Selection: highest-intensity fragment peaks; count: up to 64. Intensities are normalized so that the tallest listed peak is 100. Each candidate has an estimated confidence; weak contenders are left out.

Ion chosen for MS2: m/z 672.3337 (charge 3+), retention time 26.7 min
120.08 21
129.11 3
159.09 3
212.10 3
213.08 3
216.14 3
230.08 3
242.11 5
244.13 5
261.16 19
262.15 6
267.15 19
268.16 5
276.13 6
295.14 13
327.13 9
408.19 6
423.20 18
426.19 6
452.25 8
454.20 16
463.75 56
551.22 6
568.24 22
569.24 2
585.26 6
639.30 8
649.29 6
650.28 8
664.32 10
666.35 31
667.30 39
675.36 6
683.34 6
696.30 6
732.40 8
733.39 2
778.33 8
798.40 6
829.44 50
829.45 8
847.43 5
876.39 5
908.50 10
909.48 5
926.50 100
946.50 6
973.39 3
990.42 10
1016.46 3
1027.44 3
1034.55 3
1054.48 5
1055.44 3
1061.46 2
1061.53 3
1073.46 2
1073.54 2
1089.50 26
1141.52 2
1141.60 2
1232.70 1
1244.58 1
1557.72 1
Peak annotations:
* 120.08 = F immonium
* 230.08 = int. DN
* 242.11 = int. PGS
* 244.13 = y2-NH3
* 261.16 = y2
* 267.15 = a2
* 295.14 = b2
* 327.13 = int. PDN
* 423.20 = b3
* 452.25 = int. PPGTV
* 454.20 = int. PGSPD
* 463.75 = y9(2+)
* 664.32 = b6
* 675.36 = y6
* 732.40 = y7
* 829.44 = y8
* 876.39 = b8
* 908.50 = y9-H2O
* 909.48 = y9-NH3
* 926.50 = y9
* 973.39 = b9-NH3
* 990.42 = b9
* 1089.50 = b10
Peptide: FFQPGSPDNVPPGTVVDNK (firm, 99%)
Monoisotopic mass: 2013.9796 Da | Precursor error: -0.2 ppm | Backbone bonds with an ion: 10 of 18 | Protein's organism: Cicer arietinum | Precursor neutral mass: 2013.979 Da

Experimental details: The biological source of the sample is Cicer arietinum. Digestion of the proteins employed trypsin. Run on TripleTOF 6600.